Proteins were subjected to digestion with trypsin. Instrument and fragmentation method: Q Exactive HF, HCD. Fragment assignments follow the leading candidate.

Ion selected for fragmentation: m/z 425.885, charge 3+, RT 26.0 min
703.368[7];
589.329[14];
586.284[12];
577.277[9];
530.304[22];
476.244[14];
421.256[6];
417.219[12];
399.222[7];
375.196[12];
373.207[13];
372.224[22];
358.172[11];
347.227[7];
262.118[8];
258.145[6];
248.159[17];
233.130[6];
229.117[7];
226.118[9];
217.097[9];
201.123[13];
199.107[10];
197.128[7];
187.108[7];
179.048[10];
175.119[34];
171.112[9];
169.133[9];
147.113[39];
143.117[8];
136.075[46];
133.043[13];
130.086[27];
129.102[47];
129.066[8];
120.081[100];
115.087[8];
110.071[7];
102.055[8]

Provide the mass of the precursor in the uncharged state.
The expression (m/z − 1.00728) × 3 evaluates to 1274.633 Da.

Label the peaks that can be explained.
- y1+ +K, 147.113
- y2+ +T, 248.159
- y3+ +V, 347.227
- y5+ +DD, 577.277
- b3+ +KND, 358.172
- b5+ +ID, 586.284
- y1-H2O+, 129.102
- y1-NH3+, 130.086
- b2-NH3+, 226.118

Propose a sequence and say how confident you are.
KNDIDIDDVTK (99%)
Likely interfering peptide: FNITAER (2+), giving y1+ 175.119, b2+ 262.118, y3+ 375.196, y4+ 476.244, y5+ 589.329, y6+ 703.368